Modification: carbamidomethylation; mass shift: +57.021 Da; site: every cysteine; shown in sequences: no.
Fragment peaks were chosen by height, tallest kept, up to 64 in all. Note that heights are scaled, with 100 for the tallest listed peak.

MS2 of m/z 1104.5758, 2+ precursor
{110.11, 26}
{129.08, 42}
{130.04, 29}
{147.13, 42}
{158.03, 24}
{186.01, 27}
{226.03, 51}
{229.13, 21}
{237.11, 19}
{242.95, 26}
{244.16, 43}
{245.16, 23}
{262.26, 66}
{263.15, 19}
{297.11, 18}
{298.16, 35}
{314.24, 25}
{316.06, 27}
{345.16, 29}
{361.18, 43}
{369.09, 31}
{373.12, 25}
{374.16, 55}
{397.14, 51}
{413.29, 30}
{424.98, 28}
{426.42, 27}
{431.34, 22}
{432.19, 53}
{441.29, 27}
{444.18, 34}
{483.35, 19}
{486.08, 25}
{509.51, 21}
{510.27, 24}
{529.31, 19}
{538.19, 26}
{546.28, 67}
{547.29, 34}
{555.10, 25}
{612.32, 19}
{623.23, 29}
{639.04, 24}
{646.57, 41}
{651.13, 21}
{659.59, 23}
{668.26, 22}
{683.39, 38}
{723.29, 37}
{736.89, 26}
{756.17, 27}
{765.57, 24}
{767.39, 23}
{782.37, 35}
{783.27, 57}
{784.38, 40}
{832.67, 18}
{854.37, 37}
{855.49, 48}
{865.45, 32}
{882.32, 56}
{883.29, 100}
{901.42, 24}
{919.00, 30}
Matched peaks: y1 +K (147.13) | y2 +D (262.26) | y3 +V (361.18) | y4 +A (432.19) | y5 +N (546.28) | y9 (901.42) | b3 +GSV (244.16) | b4 +E (373.12) | b7 +ICH (783.27) | b8 +V (882.32) | y1-H2O (129.08) | b3-H2O (226.03) | a4 (345.16) | a8 (854.37) | immonium H (110.11)
Top candidate: GSVEICHVLLQAGANINAVDK [0.99]
Monoisotopic mass: 2207.1369 Da; Order not fixed by the main ion series: G1-V3, I5-H7, L9-A12, G13-I16

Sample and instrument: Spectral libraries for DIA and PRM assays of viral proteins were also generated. Proteolysis: trypsin. Acquired on Orbitrap Fusion Lumos. Fragment m/z values are accurate only to about 0.5.